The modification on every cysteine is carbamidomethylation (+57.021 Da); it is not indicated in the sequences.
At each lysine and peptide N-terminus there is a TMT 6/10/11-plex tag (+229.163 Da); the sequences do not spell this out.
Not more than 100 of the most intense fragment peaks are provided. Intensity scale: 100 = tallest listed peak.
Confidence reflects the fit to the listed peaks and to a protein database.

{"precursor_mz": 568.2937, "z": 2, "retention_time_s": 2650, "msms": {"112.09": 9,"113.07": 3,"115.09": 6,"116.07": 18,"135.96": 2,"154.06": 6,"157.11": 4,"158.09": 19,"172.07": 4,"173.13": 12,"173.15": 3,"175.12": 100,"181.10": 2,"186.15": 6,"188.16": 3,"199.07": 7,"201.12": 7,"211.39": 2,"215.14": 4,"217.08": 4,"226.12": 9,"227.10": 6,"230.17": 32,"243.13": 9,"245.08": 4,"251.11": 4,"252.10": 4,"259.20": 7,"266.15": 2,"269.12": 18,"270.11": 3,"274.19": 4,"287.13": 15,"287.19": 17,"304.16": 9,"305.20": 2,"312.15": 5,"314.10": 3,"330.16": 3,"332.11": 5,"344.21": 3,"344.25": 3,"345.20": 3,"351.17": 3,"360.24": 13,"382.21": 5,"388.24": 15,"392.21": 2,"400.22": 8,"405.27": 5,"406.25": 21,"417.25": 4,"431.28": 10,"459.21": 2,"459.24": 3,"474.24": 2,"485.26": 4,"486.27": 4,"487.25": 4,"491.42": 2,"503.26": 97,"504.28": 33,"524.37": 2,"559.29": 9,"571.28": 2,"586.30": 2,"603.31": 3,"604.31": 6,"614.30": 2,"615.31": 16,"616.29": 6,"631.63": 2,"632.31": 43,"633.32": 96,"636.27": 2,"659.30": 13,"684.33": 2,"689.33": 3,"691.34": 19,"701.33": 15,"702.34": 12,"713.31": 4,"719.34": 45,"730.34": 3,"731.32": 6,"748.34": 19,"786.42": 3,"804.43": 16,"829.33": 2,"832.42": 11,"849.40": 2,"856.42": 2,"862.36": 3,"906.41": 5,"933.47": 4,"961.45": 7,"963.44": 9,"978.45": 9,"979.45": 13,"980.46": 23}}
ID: GTN(deam)ESLER
ID confidence: very strong, 99%
Elemental formula: C43[13C]4H79N12[15N]O19; Explained intensity: 73%; Bonds covered: 7 of 7; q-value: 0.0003; Measured neutral mass: 1134.573 Da; Order taken from the database: none
Identified fragments:
m/z 112.09: imm. R-NH3
m/z 157.11: y1-H2O
m/z 158.09: y1-NH3
m/z 173.13: SL-CO internal
m/z 175.12: y1
m/z 199.07: TN(deam)-H2O internal
m/z 201.12: SL internal
m/z 215.14: LE-CO internal
m/z 217.08: TN(deam) internal
m/z 230.17: cleaved tag
m/z 243.13: LE internal
m/z 245.08: N(deam)E internal
m/z 259.20: a1
m/z 287.13: y2-NH3
m/z 287.19: b1
m/z 304.16: y2
m/z 312.15: ESL-H2O internal
m/z 314.10: N(deam)ES-H2O internal
m/z 330.16: ESL internal
m/z 332.11: N(deam)ES internal
m/z 360.24: a2
m/z 388.24: b2
m/z 400.22: y3-NH3
m/z 417.25: y3
m/z 459.21: ESLE internal
m/z 485.26: b3-H2O
m/z 486.27: y4-H2O
m/z 487.25: y4-NH3
m/z 503.26: b3
m/z 504.28: y4
m/z 559.29: p-H2O++
m/z 604.31: a4
m/z 614.30: b4-H2O
m/z 615.31: y5-H2O
m/z 616.29: y5-NH3
m/z 632.31: b4
m/z 633.32: y5
m/z 691.34: a5
m/z 701.33: b5-H2O
m/z 719.34: b5
m/z 730.34: y6-H2O
m/z 731.32: y6-NH3
m/z 748.34: y6
m/z 804.43: a6
m/z 832.42: b6
m/z 849.40: y7

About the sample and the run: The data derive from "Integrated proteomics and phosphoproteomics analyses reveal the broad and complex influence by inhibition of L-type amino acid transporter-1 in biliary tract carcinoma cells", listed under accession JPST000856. The sample was prepared from Homo sapiens. Conditions of this sample: strain: KKU-055; material: biliary tract cancer cells; extract: whole proteome. Digestion protease: trypsin. Instrument | Q Exactive.